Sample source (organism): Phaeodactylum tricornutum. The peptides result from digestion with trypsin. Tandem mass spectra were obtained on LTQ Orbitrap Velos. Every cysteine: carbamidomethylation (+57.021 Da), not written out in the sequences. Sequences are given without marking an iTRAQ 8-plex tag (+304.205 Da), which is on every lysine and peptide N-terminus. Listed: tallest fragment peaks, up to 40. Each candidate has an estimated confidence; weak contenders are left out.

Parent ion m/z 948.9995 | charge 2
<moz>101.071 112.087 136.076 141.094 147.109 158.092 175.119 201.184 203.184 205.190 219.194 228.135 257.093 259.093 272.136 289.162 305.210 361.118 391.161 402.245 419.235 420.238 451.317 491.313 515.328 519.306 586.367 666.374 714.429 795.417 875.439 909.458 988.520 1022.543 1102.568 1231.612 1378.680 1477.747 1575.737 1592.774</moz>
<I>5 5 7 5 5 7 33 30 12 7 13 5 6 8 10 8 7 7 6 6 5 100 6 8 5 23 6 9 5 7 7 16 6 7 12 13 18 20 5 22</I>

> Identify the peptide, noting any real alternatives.
DVFENLCQ[Deamidated]ALINR (confidence 99%)

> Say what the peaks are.
112.087 immonium R-NH3, 158.092 y1-NH3, 175.119 y1, 228.135 internal NL, 272.136 y2-NH3, 289.162 y2, 305.210 intact tag, 361.118 internal CQ[Deamidated]A, 391.161 internal FEN, 402.245 y3, 420.238 b1, 491.313 a2, 515.328 y4, 519.306 b2, 586.367 y5, 666.374 b3, 795.417 b4, 875.439 y7, 909.458 b5, 988.520 y8, 1022.543 b6, 1102.568 y9, 1231.612 y10, 1378.680 y11, 1477.747 y12

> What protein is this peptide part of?
Chaperone protein dnaK (dnaK, A0T0H7), residues 298 to 310.

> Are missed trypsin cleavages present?
None.

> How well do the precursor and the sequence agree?
Expected m/z 948.9932; deviation +6.7 ppm.

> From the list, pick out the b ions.
b1, b2, b3, b4, b5 and b6.